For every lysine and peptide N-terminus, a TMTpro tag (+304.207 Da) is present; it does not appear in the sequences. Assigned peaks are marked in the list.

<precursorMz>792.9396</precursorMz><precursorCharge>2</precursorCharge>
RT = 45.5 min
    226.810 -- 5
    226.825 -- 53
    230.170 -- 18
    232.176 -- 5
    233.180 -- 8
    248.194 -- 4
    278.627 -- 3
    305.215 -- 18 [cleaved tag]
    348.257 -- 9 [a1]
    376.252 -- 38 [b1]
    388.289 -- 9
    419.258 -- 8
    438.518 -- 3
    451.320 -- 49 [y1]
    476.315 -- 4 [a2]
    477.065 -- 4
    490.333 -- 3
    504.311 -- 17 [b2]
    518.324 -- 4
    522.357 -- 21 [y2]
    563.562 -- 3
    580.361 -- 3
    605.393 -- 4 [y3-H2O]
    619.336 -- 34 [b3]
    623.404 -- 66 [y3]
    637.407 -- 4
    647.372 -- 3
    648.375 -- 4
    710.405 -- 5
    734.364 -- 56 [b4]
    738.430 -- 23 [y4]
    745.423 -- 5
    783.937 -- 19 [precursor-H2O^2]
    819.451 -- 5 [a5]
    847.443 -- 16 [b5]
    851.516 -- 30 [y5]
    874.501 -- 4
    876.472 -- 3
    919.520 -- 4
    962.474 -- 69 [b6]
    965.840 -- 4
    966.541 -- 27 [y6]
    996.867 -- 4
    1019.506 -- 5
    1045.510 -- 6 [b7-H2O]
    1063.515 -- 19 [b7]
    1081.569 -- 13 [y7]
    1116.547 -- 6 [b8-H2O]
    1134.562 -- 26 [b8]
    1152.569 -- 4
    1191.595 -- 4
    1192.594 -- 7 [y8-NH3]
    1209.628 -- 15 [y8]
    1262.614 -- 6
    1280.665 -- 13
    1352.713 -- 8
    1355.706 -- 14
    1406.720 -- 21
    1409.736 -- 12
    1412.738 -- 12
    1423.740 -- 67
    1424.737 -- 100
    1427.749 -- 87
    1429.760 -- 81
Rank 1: AQDDLDTAK, firm
PTMs: only the fixed ones | Chemical formula: C55[13C]14H115N13[15N]4O24 | Theoretical neutral mass: 1583.8652 Da | Protein: HEPN domain-containing protein (Bd0786, Q6MPQ9) | Residues: 12-20 | Species: Bdellovibrio bacteriovorus | Measured neutral mass: 1583.865 Da

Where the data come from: Species: Bdellovibrio bacteriovorus HD100. Sample conditions: strain: HD100 and K-12 MG1655; material: cell pellet; genotype: wild type; medium: Ca/HEPES buffer. The protein sample was treated with trypsin for digestion. The spectra were recorded on Orbitrap Fusion Lumos.